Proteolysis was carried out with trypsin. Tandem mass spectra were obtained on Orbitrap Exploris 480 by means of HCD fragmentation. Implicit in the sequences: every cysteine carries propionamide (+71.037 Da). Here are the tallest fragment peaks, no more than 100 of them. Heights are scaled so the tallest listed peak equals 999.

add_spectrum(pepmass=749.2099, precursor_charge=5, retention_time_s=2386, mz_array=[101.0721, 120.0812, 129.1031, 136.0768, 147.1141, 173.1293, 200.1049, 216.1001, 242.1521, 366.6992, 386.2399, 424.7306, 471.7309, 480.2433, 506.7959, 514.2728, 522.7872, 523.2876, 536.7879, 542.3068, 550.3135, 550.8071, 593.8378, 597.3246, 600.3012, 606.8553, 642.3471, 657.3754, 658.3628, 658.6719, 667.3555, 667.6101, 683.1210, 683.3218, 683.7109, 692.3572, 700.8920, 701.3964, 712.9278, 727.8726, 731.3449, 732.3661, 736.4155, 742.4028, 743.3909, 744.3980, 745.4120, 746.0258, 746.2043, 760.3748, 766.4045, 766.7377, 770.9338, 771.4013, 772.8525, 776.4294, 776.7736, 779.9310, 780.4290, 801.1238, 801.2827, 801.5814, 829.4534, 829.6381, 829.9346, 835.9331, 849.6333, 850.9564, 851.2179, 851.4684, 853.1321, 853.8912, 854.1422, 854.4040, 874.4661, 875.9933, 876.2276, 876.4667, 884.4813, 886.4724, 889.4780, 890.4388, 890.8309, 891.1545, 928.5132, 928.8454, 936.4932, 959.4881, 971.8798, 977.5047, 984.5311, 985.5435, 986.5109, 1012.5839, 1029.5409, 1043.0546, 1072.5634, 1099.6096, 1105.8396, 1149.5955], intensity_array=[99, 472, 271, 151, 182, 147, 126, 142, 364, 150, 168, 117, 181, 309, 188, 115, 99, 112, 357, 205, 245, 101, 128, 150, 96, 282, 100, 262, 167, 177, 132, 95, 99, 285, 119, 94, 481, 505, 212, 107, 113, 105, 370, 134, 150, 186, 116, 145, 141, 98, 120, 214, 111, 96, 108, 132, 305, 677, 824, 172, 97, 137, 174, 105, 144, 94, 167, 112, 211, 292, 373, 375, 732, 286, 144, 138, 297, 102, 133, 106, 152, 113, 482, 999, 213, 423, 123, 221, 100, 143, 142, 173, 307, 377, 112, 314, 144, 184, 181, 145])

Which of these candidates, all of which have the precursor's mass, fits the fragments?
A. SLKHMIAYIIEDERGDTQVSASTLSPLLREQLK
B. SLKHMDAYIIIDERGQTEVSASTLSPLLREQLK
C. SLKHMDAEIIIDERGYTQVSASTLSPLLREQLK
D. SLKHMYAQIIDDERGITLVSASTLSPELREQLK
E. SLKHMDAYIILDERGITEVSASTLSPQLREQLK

Result: D, SLKHMYAQIIDDERGITLVSASTLSPELREQLK. Totals of matched b and y ions: 2 for A, 3 for B, 2 for C, 23 for D and 2 for E.

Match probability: 99%
Peak annotations:
m/z 101.0721: immonium Q
m/z 129.1031: y1-H2O
m/z 136.0768: immonium Y
m/z 147.1141: y1
m/z 173.1293: a2
m/z 471.7309: b8-NH3++
m/z 480.2433: b8++
m/z 506.7959: y8++
m/z 536.7879: b9++
m/z 550.3135: y9++
m/z 597.3246: b5
m/z 606.8553: y10++
m/z 657.3754: y11++
m/z 700.8920: y12++
m/z 701.3964: y12++ M+1
m/z 736.4155: y13++
m/z 760.3748: b6
m/z 770.9338: y14-H2O++
m/z 771.4013: y14-NH3++
m/z 776.4294: y21+++
m/z 779.9310: y14++
m/z 780.4290: y14++ M+1
m/z 829.4534: y15++
m/z 853.1321: y23+++
m/z 890.8309: y24+++
m/z 928.5132: y25+++
m/z 928.8454: y25+++ M+1
m/z 959.4881: b8
m/z 977.5047: b17-H2O++
m/z 986.5109: b17++
m/z 1012.5839: y8
m/z 1043.0546: b18++
m/z 1072.5634: b9
m/z 1099.6096: y9